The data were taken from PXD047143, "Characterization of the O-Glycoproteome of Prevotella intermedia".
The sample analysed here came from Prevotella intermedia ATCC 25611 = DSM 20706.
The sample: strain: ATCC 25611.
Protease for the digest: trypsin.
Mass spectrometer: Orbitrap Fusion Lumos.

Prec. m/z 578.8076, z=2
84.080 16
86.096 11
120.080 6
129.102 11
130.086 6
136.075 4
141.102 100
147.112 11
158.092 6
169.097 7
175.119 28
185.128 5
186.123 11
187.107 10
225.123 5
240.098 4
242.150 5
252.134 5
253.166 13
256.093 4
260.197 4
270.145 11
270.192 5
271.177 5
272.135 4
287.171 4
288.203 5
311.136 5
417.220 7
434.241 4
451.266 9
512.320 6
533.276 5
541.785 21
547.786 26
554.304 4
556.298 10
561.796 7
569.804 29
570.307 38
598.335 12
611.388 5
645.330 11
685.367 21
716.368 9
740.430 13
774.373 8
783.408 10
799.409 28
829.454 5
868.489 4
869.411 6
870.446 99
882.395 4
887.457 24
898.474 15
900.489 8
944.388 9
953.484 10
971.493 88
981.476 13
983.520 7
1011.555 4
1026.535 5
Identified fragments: 86.096 = imm L/I | 120.080 = imm F | 136.075 = imm Y | 158.092 = y1-NH3 | 175.119 = y1 | 270.145 = b2-NH3 | 270.192 = y2-H2O | 271.177 = y2-NH3 | 287.171 = b2 | 288.203 = y2 | 311.136 = internal FY | 434.241 = y3-NH3 | 451.266 = y3 | 569.804 = precursor-H2O(2+) | 570.307 = precursor-H2O(2+) iso1 | 598.335 = y4 | 685.367 = y5 | 799.409 = y6 | 869.411 = b7 | 870.446 = y7 | 953.484 = y8-H2O | 971.493 = y8
Hits: {"K(+57.02)TANSFYLR": "60%", "(+57.02)-KTANSFYLR": "30%"}
The doubt is over which residue is modified.
Neutral mass: 1155.601 Da